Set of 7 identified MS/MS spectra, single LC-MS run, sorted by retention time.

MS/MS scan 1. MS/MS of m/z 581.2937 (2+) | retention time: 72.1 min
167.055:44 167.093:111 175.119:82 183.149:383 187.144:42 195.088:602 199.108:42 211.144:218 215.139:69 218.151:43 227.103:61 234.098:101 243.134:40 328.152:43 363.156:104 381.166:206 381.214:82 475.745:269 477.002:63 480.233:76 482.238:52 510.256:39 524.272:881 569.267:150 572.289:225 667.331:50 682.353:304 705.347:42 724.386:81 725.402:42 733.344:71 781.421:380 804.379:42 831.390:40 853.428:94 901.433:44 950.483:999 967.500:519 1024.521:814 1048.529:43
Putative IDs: {"HGWVLSYGSR": 0.99}
Modified residues: none; Chemical formula: C53H76N16O14; Monoisotopic mass: 1160.5727 Da; Share of listed intensity explained: 51%; Backbone bonds with an ion: 7 of 9
Fragment matches: 1024.521 is y9, 195.088 is b2, 967.500 is y8, 781.421 is y7, 682.353 is y6, 475.745 is y8-NH3^2, 572.289 is precursor-H2O^2, 381.166 is b3, 569.267 is y5, 167.093 is a2, 363.156 is b3-H2O, 175.119 is y1, 480.233 is b4, 482.238 is y4
Further peaks fit a co-eluting peptide: LPPETLEYAK (2+), giving 211.144 is b2, 218.151 is y2, 381.214 is y3, 510.256 is y4, 724.386 is y6, 853.428 is y7, 950.483 is y8

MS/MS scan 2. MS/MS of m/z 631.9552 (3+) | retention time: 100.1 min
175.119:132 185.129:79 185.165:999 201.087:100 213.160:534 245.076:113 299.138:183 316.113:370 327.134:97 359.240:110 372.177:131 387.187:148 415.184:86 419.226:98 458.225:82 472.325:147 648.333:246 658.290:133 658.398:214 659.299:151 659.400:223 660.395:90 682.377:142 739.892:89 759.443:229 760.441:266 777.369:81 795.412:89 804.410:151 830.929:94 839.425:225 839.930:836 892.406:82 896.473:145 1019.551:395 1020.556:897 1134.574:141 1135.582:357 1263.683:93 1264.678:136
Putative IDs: {"YYVGVFDASDEGATSNAK": 0.90}
Modified residues: none; Chemical formula: C83H120N20O31; Monoisotopic mass: 1892.8428 Da; Share of listed intensity explained: 9%; Backbone bonds with an ion: 5 of 17
Fragment matches: 648.333 is y7, 299.138 is a2, 419.226 is y4, 327.134 is b2, 892.406 is y9, 777.369 is y8

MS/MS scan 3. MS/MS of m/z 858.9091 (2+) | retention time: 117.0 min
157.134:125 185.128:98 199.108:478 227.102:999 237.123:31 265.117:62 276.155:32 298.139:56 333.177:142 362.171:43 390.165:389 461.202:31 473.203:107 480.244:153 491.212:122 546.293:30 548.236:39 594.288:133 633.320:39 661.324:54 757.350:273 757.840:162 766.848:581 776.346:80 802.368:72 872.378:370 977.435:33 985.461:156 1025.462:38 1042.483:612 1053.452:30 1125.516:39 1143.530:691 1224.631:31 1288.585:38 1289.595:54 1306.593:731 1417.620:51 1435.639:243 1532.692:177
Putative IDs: {"IAPEYTGLDYNFGEK": 0.99}
Modified residues: none; Chemical formula: C79H113N17O26; Monoisotopic mass: 1715.8043 Da; Share of listed intensity explained: 94%; Backbone bonds with an ion: 13 of 14
Fragment matches: 227.102 is internal PE, 1306.593 is y11, 1143.530 is y10, 1042.483 is y9, 766.848 is y13^2, 199.108 is internal PE-CO, 390.165 is internal PEY, 872.378 is y7, 757.350 is y6, 1435.639 is y12, 1532.692 is y13, 757.840 is y13-H2O^2, 985.461 is y8, 480.244 is y4, 333.177 is y3, 594.288 is y5, 157.134 is a2, 491.212 is internal PEYT, 185.128 is b2, 802.368 is y14^2, 265.117 is internal YT, 298.139 is internal APE, 1289.595 is y11-H2O iso1, 1417.620 is y12-H2O, 1125.516 is y10-H2O, 548.236 is internal PEYTG, 1288.585 is y11-H2O, 1025.462 is y9-NH3, 276.155 is y2, 237.123 is internal YT-CO, 461.202 is internal APEY

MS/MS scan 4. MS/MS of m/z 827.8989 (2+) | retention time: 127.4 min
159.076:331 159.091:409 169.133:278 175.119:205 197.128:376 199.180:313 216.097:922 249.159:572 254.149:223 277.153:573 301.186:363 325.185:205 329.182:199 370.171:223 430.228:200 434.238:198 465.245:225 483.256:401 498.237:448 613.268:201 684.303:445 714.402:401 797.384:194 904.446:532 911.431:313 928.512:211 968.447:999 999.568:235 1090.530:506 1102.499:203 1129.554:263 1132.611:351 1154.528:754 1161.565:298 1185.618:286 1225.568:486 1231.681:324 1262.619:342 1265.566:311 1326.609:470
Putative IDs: {"SAGLTAWGNIADGM(ox)FK": 0.99}
Modified residues: oxidation on M14; Chemical formula: C73H111N19O23S; Monoisotopic mass: 1653.7821 Da; Share of listed intensity explained: 65%; Backbone bonds with an ion: 11 of 15
Fragment matches: 968.447 is y9, 216.097 is b3, 1154.528 is y10, 277.153 is y2-NH3, 904.446 is y9-CH4SO, 1090.530 is y10-CH4SO, 1225.568 is y11, 1326.609 is y12, 498.237 is y4, 684.303 is y6, 159.091 is imm(W), 483.256 is b6-H2O, 301.186 is a4, 1262.619 is y12-CH4SO, 159.076 is b2, 911.431 is y8, 1161.565 is y11-CH4SO, 613.268 is y5, 430.228 is b5, 329.182 is b4, 434.238 is y4-CH4SO, 797.384 is y7

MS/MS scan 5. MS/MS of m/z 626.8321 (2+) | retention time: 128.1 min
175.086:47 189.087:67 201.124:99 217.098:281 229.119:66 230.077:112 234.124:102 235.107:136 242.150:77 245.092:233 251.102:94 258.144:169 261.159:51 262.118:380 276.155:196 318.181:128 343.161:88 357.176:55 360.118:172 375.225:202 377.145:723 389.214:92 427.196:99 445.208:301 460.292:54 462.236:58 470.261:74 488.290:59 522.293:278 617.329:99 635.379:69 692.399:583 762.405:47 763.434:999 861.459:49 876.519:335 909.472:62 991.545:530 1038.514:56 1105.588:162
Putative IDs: {"FNDLAGLFVEK": 0.99}
Modified residues: none; Chemical formula: C59H89N13O17; Monoisotopic mass: 1251.6499 Da; Share of listed intensity explained: 78%; Backbone bonds with an ion: 9 of 10
Fragment matches: 763.434 is y7, 377.145 is b3, 692.399 is y6, 991.545 is y9, 262.118 is b2, 876.519 is y8, 522.293 is y4, 245.092 is b2-NH3, 375.225 is y3, 276.155 is y2, 360.118 is b3-NH3, 258.144 is y2-H2O, 1105.588 is y10, 318.181 is internal GLF, 230.077 is internal ND, 234.124 is a2, 201.124 is internal DL-CO, 343.161 is internal NDL, 242.150 is internal LAG, 635.379 is y5, 229.119 is internal DL, 357.176 is internal DLAG, 261.159 is internal LF

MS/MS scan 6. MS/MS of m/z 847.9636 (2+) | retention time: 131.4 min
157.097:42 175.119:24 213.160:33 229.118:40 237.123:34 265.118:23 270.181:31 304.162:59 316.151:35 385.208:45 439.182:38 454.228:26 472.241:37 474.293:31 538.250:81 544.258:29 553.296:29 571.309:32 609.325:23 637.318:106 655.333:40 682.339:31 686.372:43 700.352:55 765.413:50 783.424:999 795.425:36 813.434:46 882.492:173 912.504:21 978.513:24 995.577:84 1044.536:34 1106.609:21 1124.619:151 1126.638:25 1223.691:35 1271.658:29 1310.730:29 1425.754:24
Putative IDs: {"GVLDSVELVPPDEVVK": 0.99}
Modified residues: none; Chemical formula: C76H127N17O26; Monoisotopic mass: 1693.9138 Da; Share of listed intensity explained: 87%; Backbone bonds with an ion: 11 of 15
Fragment matches: 783.424 is y7, 882.492 is y8, 1124.619 is y10, 637.318 is internal PPDEVV, 995.577 is y9, 538.250 is internal PPDEV, 700.352 is b7, 765.413 is y7-H2O, 813.434 is b8, 385.208 is b4, 686.372 is y6, 157.097 is b2, 229.118 is internal LD, 439.182 is internal PPDE, 472.241 is b5, 795.425 is b8-H2O, 1223.691 is y11, 316.151 is internal LDS, 213.160 is internal VL, 571.309 is b6, 474.293 is y4, 270.181 is b3, 682.339 is b7-H2O, 1310.730 is y12, 553.296 is b6-H2O, 454.228 is b5-H2O, 1425.754 is y13, 1106.609 is b11, 912.504 is b9

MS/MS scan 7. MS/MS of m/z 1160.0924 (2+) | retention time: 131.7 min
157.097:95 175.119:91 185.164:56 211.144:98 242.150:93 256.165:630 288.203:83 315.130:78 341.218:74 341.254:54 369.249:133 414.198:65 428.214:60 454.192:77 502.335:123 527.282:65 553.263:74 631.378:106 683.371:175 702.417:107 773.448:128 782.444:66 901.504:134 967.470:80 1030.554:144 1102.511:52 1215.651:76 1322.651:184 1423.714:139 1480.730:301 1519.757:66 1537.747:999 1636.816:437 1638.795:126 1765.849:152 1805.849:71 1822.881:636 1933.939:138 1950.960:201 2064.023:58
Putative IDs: {"GVVIQGEVGGTYEEQAAETILR": 0.99}
Modified residues: none; Chemical formula: C100H163N27O36; Monoisotopic mass: 2318.1754 Da; Share of listed intensity explained: 83%; Backbone bonds with an ion: 18 of 21
Fragment matches: 1537.747 is y14, 1822.881 is y17, 256.165 is b3, 1636.816 is y15, 1480.730 is y13, 1322.651 is y11, 683.371 is b7, 1765.849 is y16, 1030.554 is y9, 1423.714 is y12, 901.504 is y8, 369.249 is b4, 773.448 is y7, 502.335 is y4, 702.417 is y6, 631.378 is y5, 157.097 is b2, 242.150 is internal IQ, 175.119 is y1, 288.203 is y2, 315.130 is internal QGE, 341.218 is internal VIQ, 1805.849 is y17-NH3, 782.444 is b8, 414.198 is internal QGEV, 428.214 is internal IQGE, 2064.023 is y19, 341.254 is a4

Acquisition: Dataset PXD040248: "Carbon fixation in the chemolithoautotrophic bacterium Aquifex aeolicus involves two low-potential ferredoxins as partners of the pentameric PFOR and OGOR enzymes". Sample: Aquifex aeolicus. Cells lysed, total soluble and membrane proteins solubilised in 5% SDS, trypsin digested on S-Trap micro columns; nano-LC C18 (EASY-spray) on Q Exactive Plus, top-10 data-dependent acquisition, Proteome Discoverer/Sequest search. Protein cleavage by trypsin. How were the ions fragmented? By HCD.